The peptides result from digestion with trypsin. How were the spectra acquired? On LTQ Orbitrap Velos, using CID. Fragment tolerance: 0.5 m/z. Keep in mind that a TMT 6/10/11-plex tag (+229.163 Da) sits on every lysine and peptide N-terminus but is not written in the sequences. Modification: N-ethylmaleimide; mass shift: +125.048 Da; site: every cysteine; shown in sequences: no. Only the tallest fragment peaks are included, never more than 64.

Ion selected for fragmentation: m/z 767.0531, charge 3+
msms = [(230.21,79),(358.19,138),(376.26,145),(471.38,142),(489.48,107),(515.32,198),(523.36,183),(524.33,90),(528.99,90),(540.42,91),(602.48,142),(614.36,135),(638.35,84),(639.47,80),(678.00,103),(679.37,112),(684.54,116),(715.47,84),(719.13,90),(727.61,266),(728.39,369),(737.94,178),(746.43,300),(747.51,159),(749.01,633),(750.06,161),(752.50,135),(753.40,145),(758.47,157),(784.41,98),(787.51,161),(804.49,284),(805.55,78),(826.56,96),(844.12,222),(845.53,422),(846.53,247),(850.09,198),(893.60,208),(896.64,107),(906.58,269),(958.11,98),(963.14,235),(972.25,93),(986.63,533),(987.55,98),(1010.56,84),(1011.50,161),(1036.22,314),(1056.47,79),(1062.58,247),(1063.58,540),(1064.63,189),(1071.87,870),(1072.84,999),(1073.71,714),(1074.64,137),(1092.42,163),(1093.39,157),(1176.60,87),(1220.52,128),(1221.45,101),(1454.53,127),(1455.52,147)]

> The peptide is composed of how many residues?
Length: 15 residues.

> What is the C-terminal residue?
R, that is, arginine.

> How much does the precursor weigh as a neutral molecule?
M = (m/z − 1.00728) × 3 = 2298.137 Da.

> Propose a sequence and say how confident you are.
1. LFQQVPHQFCNTVCR (98%)

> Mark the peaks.
  540.42 b7^2
  678.00 b9^2
  679.37 y9^2
  746.43 b4
  747.51 b4 13C
  845.53 b5
  846.53 b5 13C
  1092.42 y7
  1220.52 y8
  1221.45 y8 13C
  1454.53 y10